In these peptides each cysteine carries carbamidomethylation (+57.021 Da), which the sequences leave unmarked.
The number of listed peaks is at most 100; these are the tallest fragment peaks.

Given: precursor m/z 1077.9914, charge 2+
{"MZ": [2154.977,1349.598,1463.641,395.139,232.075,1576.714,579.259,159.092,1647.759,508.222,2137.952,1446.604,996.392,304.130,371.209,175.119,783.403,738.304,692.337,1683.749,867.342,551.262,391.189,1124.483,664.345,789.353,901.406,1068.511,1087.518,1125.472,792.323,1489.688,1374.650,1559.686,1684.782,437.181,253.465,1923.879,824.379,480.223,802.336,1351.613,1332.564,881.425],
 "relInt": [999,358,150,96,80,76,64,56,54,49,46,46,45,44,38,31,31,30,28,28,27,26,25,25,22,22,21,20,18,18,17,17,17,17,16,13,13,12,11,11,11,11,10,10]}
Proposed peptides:
#1 ACYLALNPQKEESMESER, probability 99%
Formula: C89H143N25O33S2
Calculated mass: 2153.9722 Da
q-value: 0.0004
Protein: Beta-centractin (NEMVEDRAFT_v1g159077, A7RID7)
Position in protein: 221-238
Organism: Nematostella vectensis
Precursor neutral mass: 2153.968 Da
Stretches of unproven order: A1-C2, P8-Q9, S13-E15, S16-E17
Fragment matches: {"y1": 175.119, "b2": 232.075, "y3": 391.189, "b3": 395.139, "internal-CYL": 437.181, "a4": 480.223, "b4": 508.222, "a5": 551.262, "b5": 579.259, "a6": 664.345, "b6": 692.337, "y6": 738.304, "b7-NH3": 789.353, "y14++": 824.379, "y7": 867.342, "y8": 996.392, "y9": 1124.483, "y11-NH3": 1332.564, "y11": 1349.598, "y12-NH3": 1446.604, "y12": 1463.641, "y13-NH3": 1559.686, "y13": 1576.714, "y14": 1647.759, "y16": 1923.879, "parent": 2154.977}

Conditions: The sample comes from Nematostella vectensis. The peptides come from proteins digested with trypsin. Recorded on Q Exactive. Charge deconvolution was applied to those fragments whose charge was readable.